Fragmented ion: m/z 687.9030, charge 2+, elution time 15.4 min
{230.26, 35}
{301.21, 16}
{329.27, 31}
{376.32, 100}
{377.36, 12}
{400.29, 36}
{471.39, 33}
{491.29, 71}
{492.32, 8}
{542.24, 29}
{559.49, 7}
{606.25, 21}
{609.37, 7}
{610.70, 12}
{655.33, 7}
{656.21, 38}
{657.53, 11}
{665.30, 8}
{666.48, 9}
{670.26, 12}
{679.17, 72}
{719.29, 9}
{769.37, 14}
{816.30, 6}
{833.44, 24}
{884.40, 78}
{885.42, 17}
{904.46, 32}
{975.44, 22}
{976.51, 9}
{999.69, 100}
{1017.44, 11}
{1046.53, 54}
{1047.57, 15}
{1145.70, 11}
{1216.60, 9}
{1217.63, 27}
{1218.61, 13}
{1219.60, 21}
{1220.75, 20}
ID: (tmt)-VAAANIDDK(tmt) (confident, 99%)
Mods: a TMT 6/10/11-plex tag on the N-terminus and a TMT 6/10/11-plex tag on K9 | Elemental formula: C54[13C]8H105N13[15N]2O19 | Monoisotopic mass: 1373.7920 Da | Error: -0.4 ppm | Precursor neutral mass: 1373.791 Da | Termini: one end was not made by the enzyme | Residues whose order the peaks leave open: none
Marked peaks:
{230.26, 35} unknown
{301.21, 16} a(1)
{329.27, 31} b(1)
{376.32, 100} y(1)
{377.36, 12} y(1) M+1
{400.29, 36} b(2)
{471.39, 33} b(3)
{491.29, 71} y(2)
{492.32, 8} y(2) M+1
{542.24, 29} b(4)
{559.49, 7} unknown
{606.25, 21} y(3)
{609.37, 7} unknown
{610.70, 12} unknown
{655.33, 7} unknown
{656.21, 38} b(5)
{657.53, 11} unknown
{665.30, 8} unknown
{666.48, 9} unknown
{670.26, 12} unknown
{679.17, 72} precursor-H2O 2+
{719.29, 9} y(4)
{769.37, 14} b(6)
{816.30, 6} y(5)-NH3
{833.44, 24} y(5)
{884.40, 78} b(7)
{885.42, 17} b(7) M+1
{904.46, 32} y(6)
{975.44, 22} y(7)
{976.51, 9} y(7) M+1
{999.69, 100} b(8)
{1017.44, 11} unknown
{1046.53, 54} y(8)
{1047.57, 15} y(8) M+1
{1145.70, 11} unknown
{1216.60, 9} unknown
{1217.63, 27} unknown
{1218.61, 13} unknown
{1219.60, 21} unknown
{1220.75, 20} unknown

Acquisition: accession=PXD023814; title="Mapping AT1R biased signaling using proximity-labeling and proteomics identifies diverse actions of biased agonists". In terms of species, the sample is from Homo sapiens. Sample details: material: cells (streptavidin-enriched proximity-labeled proteins); genotype: doxycycline-inducible AT1R-APEX overexpression; extract: biotin-streptavidin enrichment; method: TMT multiplexed labeling, Orbitrap. Enzyme: trypsin. Precursors were fragmented using CID. Expect fragment mass errors of up to 0.5 m/z.